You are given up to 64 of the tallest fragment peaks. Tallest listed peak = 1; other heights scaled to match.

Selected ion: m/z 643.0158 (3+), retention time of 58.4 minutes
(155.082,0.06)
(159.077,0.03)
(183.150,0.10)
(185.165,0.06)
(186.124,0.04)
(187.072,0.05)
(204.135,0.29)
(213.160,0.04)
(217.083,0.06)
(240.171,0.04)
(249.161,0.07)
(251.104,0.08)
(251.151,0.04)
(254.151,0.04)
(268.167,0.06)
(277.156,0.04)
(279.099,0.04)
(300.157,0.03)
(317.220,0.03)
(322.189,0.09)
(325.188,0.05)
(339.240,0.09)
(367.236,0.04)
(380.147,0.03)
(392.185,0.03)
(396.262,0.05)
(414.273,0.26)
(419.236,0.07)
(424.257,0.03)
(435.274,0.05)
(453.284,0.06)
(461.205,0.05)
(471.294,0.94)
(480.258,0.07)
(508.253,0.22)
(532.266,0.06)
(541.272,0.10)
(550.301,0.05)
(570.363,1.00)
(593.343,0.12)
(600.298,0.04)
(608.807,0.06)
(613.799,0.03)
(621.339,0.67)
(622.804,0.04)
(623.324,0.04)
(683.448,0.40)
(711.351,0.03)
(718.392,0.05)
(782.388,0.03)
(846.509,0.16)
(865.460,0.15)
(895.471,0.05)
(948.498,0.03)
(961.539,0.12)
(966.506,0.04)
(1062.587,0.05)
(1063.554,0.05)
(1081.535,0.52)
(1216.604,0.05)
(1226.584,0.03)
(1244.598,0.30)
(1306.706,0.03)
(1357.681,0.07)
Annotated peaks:
| m/z | ion |
|---|---|
| 570.363 | y6 |
| 471.294 | y5 |
| 621.339 | b6 |
| 1081.535 | b10 |
| 683.448 | y7 |
| 1244.598 | b11 |
| 204.135 | y2 |
| 414.273 | y4 |
| 508.253 | b5 |
| 846.509 | y8 |
| 865.460 | b8 |
| 961.539 | y9 |
| 593.343 | a6 |
| 541.272 | b10++ |
| 322.189 | int LAH |
| 251.104 | int DY-CO |
| 249.161 | int YL-CO |
| 480.258 | a5 |
| 1357.681 | b12 |
| 532.266 | b10-H2O++ |
| 155.082 | int GP |
| 217.083 | int TD |
| 185.165 | int LV-CO |
| 268.167 | int GPI |
| 435.274 | int LAHL |
| 187.072 | b2 |
| 1062.587 | y10 |
| 461.205 | int PFTD |
| 718.392 | b7 |
| 1216.604 | a11 |
| 325.188 | int GPIG |
| 396.262 | y4-H2O |
| 254.151 | int VGP |
| 279.099 | int DY |
| 186.124 | y2-H2O |
| 213.160 | int LV |
| 277.156 | int YL |
| 251.151 | int HL |
| 367.236 | int LVGP |
| 622.804 | b11++ |
| 966.506 | b9 |
| 1306.706 | y12 |
| 317.220 | y3 |
| 380.147 | int TDY |
| 300.157 | b3 |
| 159.077 | a2 |
| 392.185 | int DYL |
| 1226.584 | b11-H2O |
| 613.799 | b11-H2O++ |
| 948.498 | b9-H2O |
Sequence: ADLAHLPFTDYLVGPIGK - 99%
PTMs: none; Calculated mass: 1926.0251 Da; Error: +0.2 ppm; Backbone bonds with an ion: 14 of 17; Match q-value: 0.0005; Source protein: Glutathione S-transferase F9 (GSTF9, O80852); Position in protein: 164-181; Neutral mass: 1926.026 Da; Cleavage: one end was not made by the enzyme

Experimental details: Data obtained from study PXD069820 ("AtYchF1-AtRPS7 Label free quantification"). The sample comes from Arabidopsis thaliana. Sample details: material: whole seedlings; time: 11 days old. Cleaved with trypsin. Precursors were fragmented using HCD; instrument: Orbitrap Fusion Lumos.